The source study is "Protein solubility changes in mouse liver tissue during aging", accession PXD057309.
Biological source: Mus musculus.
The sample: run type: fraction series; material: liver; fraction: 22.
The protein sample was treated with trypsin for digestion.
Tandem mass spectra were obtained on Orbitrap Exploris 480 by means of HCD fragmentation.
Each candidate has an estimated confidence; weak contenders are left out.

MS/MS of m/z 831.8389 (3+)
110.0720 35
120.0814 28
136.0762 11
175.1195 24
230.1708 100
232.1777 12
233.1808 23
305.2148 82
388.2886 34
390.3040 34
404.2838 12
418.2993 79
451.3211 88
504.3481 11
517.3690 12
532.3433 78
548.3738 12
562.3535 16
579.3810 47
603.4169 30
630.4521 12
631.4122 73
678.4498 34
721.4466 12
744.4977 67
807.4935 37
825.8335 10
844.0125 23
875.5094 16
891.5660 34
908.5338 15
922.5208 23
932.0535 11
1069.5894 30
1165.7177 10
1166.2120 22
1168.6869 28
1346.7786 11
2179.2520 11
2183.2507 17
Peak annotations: 451.3211 [y1 +K[TMTpro]]; 579.3810 [y2 +Q]; 678.4498 [y3 +V]; 807.4935 [y4 +E]; 922.5208 [y5 +D]; 1069.5894 [y6 +F]; 875.5094 [y9^2+ +FTK[TMTpro]]; 932.0535 [y10^2+ +I]; 418.2993 [b1 +[TMTpro]-L]; 532.3433 [b2 +N]; 631.4122 [b3 +V]; 744.4977 [b4 +I]; 891.5660 [b5 +F]; 844.0125 [b9^2+]; 908.5338 [b10^2+ +E]; 562.3535 [y2-NH3]; 390.3040 [a1]; 504.3481 [a2]; 603.4169 [a3]; 825.8335 [precursor-H2O^3+]; 120.0814 [imm. F]; 305.2148 [tag ion]
Ranked matches:
- [TMTpro]-LNVIFTK[TMTpro]FDEVQK[TMTpro] | 99%
Chemical formula: C98[13C]21H192N20[15N]6O30
Monoisotopic mass: 2492.4824 Da
Mass error: +5.0 ppm
Share of listed intensity explained: 68%
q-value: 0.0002
Protein: CLIP-associating protein 1 (Clasp1, Q80TV8)
Precursor neutral mass: 2492.495 Da
Order not shown by the fragments: T6-K7